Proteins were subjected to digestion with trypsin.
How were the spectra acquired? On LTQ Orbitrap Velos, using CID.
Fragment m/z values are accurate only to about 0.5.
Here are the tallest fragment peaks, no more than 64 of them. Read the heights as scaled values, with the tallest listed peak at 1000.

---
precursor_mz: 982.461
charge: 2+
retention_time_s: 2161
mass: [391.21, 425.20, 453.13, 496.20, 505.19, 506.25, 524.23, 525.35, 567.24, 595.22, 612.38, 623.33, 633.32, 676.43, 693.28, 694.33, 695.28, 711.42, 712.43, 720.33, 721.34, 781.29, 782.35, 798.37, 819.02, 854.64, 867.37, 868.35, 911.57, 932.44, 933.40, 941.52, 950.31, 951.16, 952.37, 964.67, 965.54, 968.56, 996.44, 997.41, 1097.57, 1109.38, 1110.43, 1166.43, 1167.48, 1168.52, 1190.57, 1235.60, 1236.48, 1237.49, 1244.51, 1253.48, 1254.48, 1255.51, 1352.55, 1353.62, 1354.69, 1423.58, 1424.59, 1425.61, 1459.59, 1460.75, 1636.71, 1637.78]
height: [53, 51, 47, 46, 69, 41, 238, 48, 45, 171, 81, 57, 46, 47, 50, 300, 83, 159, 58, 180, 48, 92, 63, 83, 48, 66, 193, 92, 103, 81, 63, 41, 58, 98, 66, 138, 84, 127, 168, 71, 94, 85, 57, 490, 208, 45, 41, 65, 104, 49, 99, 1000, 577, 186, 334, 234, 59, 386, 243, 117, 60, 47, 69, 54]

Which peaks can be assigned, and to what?
* 391.21 = y3
* 505.19 = y4
* 633.32 = y5
* 720.33 = y6
* 867.37 = y7
* 996.44 = y8
* 1109.38 = y9
* 1166.43 = y10
* 1253.48 = y11
* 1352.55 = y12
* 1423.58 = y13
* 1636.71 = y16
* 819.02 = y16 2+
* 854.64 = y17 2+
* 911.57 = y18 2+
* 612.38 = b8
* 711.42 = b9
* 798.37 = b10
* 968.56 = b12
* 1097.57 = b13
* 1244.51 = b14
* 1459.59 = b16
* 1235.60 = y11-H2O
* 1236.48 = y11-NH3
* 425.20 = b6-NH3
* 524.23 = b7-NH3
* 595.22 = b8-NH3
* 693.28 = b9-H2O
* 694.33 = b9-NH3
* 781.29 = b10-NH3 or y15-H2O 2+
* 525.35 = b7-NH3 iso1
* 695.28 = b9-NH3 iso1
* 721.34 = y6 iso1
* 868.35 = y7 iso1
* 997.41 = y8 iso1
* 1110.43 = y9 iso1
* 1167.48 = y10 iso1
* 1237.49 = y11-NH3 iso1
* 1254.48 = y11 iso1
* 1353.62 = y12 iso1
* 1424.59 = y13 iso1
* 1460.75 = b16 iso1
* 1637.78 = y16 iso1

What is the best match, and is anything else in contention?
AANAGGVAVSGLEM[+15.9949]SQNSER
Assignment confidence: secure
Close rivals: none

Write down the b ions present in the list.
b8, b9, b10, b12, b13, b14 and b16.

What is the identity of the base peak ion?
Peak m/z 1253.48 -> y11: the last 11 residues (SGLEMSQNSER), charge 1+.